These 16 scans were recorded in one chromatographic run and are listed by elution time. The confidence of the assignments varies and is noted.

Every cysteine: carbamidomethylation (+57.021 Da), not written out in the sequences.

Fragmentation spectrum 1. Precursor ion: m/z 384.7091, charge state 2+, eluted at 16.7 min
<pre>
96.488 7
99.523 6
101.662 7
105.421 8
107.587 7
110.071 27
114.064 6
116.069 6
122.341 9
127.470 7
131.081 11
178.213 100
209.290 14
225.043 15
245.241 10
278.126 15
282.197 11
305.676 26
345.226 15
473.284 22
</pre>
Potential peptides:
* SAHQVAR - 75%
Ions assigned: 110.071 -> Imm-H, 131.081 -> a2, 278.126 -> b3-H2O, 305.676 -> y5++, 345.226 -> y3, 473.284 -> y4

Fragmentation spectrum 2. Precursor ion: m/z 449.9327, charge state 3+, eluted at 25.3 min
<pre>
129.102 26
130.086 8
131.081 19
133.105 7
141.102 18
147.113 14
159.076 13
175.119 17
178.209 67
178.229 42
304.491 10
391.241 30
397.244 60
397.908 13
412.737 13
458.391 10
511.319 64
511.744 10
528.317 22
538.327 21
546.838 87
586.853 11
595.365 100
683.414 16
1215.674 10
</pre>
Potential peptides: none found

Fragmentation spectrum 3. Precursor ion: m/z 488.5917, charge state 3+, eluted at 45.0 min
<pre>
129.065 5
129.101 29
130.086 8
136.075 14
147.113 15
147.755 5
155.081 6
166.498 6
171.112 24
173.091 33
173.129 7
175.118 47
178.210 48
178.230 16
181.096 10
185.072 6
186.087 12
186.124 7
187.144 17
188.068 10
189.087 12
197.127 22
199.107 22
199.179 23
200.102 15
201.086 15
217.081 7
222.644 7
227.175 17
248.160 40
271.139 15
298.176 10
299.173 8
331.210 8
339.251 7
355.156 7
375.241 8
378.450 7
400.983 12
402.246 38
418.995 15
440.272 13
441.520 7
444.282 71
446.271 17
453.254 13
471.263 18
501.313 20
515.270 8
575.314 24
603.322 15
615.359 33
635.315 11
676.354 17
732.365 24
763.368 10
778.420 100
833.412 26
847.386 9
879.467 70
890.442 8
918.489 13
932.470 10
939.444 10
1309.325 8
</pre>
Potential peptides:
* AQFAQK[GG]TEALSR - 90%
Mass error: +0.3 ppm | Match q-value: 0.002 | Taxon: Homo sapiens
Ions assigned: 175.118 -> y1, 200.102 -> b2, 446.271 -> y4, 515.270 -> y8-NH3++, 575.314 -> y5, 676.354 -> y6, 918.489 -> y7

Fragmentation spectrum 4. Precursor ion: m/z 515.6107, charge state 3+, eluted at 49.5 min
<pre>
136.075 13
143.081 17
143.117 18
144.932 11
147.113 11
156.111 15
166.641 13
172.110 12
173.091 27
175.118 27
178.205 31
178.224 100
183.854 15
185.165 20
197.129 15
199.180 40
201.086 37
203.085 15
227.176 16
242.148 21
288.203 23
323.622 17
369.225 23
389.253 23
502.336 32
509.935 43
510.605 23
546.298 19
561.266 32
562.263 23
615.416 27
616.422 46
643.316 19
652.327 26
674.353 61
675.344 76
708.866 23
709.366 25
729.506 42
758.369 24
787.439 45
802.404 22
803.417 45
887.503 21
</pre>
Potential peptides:
* KLEELEKEEELR - 90%
Mass error: +0.6 ppm | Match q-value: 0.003 | Taxon: Homo sapiens
Ions assigned: 175.118 -> y1, 288.203 -> y2, 509.935 -> prec-NH3+++, 546.298 -> y4, 643.316 -> y10-H2O++, 652.327 -> y10++, 675.344 -> y5, 708.866 -> y11++, 709.366 -> y11++ isotope, 803.417 -> y6

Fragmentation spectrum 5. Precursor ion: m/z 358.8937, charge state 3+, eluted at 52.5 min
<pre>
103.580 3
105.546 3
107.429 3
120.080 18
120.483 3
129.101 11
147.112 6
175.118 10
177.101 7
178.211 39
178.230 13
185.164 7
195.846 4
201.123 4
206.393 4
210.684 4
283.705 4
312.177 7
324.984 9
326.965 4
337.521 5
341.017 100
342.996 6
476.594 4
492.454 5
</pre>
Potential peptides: no peptide assigned

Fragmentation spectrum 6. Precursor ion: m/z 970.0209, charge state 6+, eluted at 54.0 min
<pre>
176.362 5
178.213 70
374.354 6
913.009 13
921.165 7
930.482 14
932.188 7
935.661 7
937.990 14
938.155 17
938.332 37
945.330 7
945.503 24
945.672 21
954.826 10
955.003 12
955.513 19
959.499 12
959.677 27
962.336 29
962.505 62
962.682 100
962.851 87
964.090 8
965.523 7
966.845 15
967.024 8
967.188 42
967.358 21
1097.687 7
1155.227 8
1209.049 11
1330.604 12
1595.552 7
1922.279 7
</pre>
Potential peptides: no peptide assigned

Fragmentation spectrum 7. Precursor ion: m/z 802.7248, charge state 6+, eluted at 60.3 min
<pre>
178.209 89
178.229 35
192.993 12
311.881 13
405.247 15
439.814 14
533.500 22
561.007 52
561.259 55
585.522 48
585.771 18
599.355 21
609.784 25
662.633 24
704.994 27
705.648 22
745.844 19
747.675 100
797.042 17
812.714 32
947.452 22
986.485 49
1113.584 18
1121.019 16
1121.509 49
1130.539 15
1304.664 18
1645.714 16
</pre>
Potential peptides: none found

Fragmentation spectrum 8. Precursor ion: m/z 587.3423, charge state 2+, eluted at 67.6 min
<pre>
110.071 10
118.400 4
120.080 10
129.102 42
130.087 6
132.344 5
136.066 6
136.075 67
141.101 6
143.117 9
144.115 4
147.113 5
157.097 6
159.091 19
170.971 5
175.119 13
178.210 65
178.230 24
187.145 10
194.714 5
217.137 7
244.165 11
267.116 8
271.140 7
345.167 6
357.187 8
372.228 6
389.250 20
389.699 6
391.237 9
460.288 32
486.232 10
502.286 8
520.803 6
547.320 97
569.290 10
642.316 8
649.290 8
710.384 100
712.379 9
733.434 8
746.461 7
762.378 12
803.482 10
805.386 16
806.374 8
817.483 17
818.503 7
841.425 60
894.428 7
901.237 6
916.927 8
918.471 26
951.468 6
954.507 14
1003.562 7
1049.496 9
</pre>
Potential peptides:
* VAWAK[GG]LFPK - 85%
Mass error: -0.5 ppm | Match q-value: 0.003 | Taxon: Homo sapiens
Ions assigned: 120.080 -> Imm-F, 129.102 -> y1-H2O, 130.087 -> y1-NH3, 143.117 -> a2, 147.113 -> y1, 159.091 -> Imm-W, 244.165 -> y2, 357.187 -> b3, 391.237 -> y3, 502.286 -> y7++, 746.461 -> y5, 817.483 -> y6, 1003.562 -> y7

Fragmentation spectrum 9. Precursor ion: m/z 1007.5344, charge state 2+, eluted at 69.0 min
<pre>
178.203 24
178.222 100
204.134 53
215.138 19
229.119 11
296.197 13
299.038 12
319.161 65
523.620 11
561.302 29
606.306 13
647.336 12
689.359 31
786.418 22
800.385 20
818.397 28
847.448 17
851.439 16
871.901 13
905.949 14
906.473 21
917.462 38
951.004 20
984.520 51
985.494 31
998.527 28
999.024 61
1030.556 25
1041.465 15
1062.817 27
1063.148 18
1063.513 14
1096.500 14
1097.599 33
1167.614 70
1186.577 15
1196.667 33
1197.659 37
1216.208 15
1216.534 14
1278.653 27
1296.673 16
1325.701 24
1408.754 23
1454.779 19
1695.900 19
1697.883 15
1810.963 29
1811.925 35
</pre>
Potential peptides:
* ININESAK[GG]IIDLYHEK - 90%
Mass error: +0.6 ppm | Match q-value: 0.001 | Taxon: Homo sapiens
Ions assigned: 689.359 -> y5, 917.462 -> y7, 951.004 -> y15++, 984.520 -> b8, 998.527 -> prec-H2O++, 999.024 -> prec-NH3++, 1030.556 -> y8, 1097.599 -> b9, 1325.701 -> b11

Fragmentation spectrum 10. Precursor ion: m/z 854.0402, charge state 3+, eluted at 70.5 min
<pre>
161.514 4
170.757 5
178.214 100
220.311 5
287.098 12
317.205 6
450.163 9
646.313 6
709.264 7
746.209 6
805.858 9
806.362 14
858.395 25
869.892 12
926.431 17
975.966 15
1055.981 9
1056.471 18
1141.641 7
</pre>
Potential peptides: not identified

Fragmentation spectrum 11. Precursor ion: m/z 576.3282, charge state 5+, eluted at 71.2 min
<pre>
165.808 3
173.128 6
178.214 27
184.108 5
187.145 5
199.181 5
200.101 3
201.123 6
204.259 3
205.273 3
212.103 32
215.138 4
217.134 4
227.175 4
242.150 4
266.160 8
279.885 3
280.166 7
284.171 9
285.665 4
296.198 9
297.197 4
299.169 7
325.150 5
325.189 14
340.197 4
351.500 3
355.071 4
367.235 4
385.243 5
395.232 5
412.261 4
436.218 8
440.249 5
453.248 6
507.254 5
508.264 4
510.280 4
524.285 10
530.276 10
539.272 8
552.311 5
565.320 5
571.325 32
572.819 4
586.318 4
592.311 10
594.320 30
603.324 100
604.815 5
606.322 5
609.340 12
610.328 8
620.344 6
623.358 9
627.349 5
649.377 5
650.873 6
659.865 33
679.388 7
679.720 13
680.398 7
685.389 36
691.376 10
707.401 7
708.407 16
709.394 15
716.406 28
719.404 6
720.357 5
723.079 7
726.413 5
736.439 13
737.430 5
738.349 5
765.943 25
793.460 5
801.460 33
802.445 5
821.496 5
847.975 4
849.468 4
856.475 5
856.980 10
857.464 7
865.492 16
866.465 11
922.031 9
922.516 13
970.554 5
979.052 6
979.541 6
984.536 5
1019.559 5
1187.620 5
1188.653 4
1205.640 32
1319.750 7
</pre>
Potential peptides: no confident match

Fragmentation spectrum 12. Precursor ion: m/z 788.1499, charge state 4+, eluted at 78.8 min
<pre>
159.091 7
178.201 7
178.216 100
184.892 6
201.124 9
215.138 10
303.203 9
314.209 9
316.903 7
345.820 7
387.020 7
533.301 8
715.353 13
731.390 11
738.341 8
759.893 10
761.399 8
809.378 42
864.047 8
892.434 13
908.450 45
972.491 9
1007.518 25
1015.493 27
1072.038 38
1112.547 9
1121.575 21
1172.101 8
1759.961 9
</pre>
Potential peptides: unknown

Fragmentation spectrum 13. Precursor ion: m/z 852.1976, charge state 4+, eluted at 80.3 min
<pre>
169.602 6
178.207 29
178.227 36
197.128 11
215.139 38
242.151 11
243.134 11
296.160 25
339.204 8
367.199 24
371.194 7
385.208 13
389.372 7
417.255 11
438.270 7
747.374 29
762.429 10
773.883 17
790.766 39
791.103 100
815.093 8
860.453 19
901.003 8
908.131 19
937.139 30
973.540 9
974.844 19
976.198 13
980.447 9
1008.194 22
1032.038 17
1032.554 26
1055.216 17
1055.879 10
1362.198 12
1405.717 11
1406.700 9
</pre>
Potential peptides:
* EIAAVISPELEHLDKTLPTM[Oxidation]NNLISQDK[GG]R - 90%
Mass error: +0.1 ppm | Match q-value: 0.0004 | Taxon: Homo sapiens
Ions assigned: 215.139 -> a2, 242.151 -> int(AAV), 243.134 -> b2, 296.160 -> b3-H2O, 367.199 -> b4-H2O, 385.208 -> b4, 417.255 -> y2, 747.374 -> y5, 773.883 -> y12++, 860.453 -> y6, 908.131 -> y22+++, 937.139 -> y23+++, 973.540 -> y7, 974.844 -> y24+++, 1055.216 -> y27+++

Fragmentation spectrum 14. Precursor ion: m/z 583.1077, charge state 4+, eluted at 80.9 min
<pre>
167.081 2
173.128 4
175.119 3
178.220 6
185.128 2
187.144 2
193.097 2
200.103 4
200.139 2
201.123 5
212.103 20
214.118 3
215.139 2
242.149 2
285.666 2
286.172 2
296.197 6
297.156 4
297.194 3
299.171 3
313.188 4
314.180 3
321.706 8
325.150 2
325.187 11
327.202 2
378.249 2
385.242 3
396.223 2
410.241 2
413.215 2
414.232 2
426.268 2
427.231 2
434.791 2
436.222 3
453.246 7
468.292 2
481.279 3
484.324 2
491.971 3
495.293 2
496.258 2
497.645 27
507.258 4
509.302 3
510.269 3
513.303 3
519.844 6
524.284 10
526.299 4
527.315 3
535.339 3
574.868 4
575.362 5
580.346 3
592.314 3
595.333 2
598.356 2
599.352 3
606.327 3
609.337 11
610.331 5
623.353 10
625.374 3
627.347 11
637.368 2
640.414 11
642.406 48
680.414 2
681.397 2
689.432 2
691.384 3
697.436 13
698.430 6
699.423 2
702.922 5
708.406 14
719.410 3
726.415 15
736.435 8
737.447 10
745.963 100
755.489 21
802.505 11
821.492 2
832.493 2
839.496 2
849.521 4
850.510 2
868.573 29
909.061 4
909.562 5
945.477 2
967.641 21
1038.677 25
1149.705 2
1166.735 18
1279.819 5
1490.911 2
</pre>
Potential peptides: unassigned

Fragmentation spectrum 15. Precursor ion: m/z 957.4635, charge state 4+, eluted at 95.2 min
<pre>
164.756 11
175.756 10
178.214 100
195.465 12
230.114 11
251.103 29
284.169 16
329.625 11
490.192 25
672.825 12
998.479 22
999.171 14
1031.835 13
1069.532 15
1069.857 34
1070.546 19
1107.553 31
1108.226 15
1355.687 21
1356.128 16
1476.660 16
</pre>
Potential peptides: no reliable match

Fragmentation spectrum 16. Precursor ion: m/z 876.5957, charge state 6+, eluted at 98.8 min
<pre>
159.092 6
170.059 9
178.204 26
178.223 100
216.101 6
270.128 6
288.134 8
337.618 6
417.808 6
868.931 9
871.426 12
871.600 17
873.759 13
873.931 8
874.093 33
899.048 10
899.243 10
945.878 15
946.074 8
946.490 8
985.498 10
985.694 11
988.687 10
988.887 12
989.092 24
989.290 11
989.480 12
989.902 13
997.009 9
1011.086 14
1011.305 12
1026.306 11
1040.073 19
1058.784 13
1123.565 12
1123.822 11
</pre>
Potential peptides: no peptide assigned

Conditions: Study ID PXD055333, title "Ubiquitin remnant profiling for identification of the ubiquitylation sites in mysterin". The origin of the sample is Homo sapiens. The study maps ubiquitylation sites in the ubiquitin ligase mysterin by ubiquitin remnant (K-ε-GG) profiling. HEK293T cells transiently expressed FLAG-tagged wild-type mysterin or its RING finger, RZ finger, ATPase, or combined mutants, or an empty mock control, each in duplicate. The sample: strain: HEK293T; material: cells; genotype: mysterin RZ finger mutant (H4509A) overexpression; extract: K-ε-GG ubiquitin remnant peptide enrichment. The protease here was trypsin. Fragmentation: HCD; instrument: Orbitrap Fusion Lumos.